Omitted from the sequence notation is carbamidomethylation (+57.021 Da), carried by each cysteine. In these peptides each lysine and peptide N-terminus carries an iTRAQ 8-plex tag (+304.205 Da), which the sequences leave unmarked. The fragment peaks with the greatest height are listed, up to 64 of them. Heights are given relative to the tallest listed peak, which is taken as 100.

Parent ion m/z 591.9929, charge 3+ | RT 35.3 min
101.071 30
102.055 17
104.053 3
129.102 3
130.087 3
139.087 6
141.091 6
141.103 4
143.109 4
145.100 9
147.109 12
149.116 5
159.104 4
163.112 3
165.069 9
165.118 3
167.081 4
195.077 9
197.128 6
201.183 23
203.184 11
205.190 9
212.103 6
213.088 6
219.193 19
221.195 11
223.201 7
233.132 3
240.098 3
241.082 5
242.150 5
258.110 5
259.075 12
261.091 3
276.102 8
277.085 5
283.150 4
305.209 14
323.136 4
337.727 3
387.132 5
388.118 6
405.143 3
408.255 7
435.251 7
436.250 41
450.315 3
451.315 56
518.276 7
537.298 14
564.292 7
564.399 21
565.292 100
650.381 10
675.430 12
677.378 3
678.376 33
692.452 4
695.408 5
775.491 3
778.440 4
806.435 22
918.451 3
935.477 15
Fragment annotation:
mz,ion
451.315,y1 +K
564.399,y2 +L
692.452,y3 +Q
436.250,b1 +M
565.292,b2 +E
678.376,b3 +I
806.435,b4 +Q
935.477,b5 +E
675.430,y3-NH3
775.491,y4-CH4SO
918.451,b5-NH3
408.255,a1
537.298,a2
650.381,a3
778.440,a4
242.150,internal IQ
259.075,internal EM[Oxidation]-H2O
277.085,internal EM[Oxidation]
387.132,internal QEM[Oxidation]-H2O
405.143,internal QEM[Oxidation]
101.071,immonium Q
102.055,immonium E
104.053,immonium M
305.209,intact tag
Ranking:
1. MEIQEM[Oxidation]QLK, probability 50%
2. MELQEM[Oxidation]QLK, probability 50%
Measured neutral mass: 1772.957 Da

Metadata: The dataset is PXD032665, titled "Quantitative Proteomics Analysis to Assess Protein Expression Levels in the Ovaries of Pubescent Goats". The sample analysed here came from Capra hircus. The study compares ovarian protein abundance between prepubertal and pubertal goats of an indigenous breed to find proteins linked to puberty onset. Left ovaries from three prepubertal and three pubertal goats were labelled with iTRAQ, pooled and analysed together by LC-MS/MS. Conditions of this sample: strain: Anhui white goat; material: ovary; itraq mix: prepubertal and pubertal ovaries. Digested with trypsin. For these measurements the instrument was Q Exactive HF.